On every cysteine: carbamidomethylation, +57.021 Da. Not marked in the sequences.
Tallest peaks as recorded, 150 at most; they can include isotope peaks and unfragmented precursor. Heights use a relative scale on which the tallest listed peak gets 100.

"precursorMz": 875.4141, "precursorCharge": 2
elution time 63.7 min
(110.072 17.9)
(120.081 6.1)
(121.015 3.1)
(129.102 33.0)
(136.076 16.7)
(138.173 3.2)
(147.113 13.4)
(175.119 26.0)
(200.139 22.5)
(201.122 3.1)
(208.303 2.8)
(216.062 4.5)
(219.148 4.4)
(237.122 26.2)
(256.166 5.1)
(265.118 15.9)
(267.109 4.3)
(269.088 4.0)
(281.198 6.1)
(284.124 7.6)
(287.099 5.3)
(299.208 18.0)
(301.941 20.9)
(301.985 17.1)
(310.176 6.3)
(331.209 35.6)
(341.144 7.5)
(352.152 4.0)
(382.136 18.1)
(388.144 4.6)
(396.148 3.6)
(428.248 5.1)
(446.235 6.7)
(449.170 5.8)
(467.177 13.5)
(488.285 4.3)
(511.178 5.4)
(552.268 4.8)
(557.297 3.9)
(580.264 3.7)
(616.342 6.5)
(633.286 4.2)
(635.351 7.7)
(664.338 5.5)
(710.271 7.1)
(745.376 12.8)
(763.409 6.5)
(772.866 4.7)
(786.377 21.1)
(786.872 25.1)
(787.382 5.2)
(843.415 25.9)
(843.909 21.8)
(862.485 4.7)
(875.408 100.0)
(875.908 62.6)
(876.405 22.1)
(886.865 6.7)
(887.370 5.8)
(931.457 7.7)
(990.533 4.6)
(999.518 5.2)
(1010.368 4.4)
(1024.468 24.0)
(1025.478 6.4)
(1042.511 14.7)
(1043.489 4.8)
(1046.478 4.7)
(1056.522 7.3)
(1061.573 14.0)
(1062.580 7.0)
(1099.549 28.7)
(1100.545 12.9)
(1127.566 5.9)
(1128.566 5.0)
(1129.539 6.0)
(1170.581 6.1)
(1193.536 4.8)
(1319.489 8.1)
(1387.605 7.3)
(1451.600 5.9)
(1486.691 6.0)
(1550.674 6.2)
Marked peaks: 175.119: y1, 200.139: b2, 281.198: b3-H2O, 299.208: b3, 331.209: y3, 428.248: b4, 446.235: y4, 557.297: b5, 616.342: y6, 745.376: y7, 875.408: precursor++, 875.908: precursor++ 13C, 876.405: precursor++ 13C2, 931.457: y8, 1046.478: y9, 1193.536: y10, 1387.605: y12-CH4SO, 1451.600: y12, 1550.674: y13
Leading candidate: AKVEEM[+15.9949]DWEGIDGVR - near certain
Mods: oxidation on M6
Elemental formula: C74H116N20O27S
Theoretical neutral mass: 1748.8039 Da
Backbone bonds with an ion: 11 of 14
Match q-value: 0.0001
Neutral mass: 1748.814 Da
Order not fixed by the main ion series: A1-K2, G10-I11, G13-V14

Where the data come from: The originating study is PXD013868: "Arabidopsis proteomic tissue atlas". Sample organism: Arabidopsis thaliana. Atlas of the proteome and phosphoproteome of 30 tissues of Arabidopsis thaliana Col-0, with protein complex profiling by size-exclusion chromatography in leaf, flower and root, and a seed protein chase experiment with cycloheximide or MG132 over 8 to 24 h. Each sample was deeply fractionated offline, so runs are fractions of samples. Tissues homogenized, trypsin digested; full proteome fractionated by hydrophilic strong anion exchange (24 fractions), phosphopeptides IMAC-enriched and basic RP fractionated; native SEC (Superose 6, 80 fractions); DDA on Q Exactive HF. Experimental condition: strain: Columbia-0; genotype: wild type. Digestion of the proteins employed trypsin. How were the spectra acquired? On Q Exactive HF, using HCD.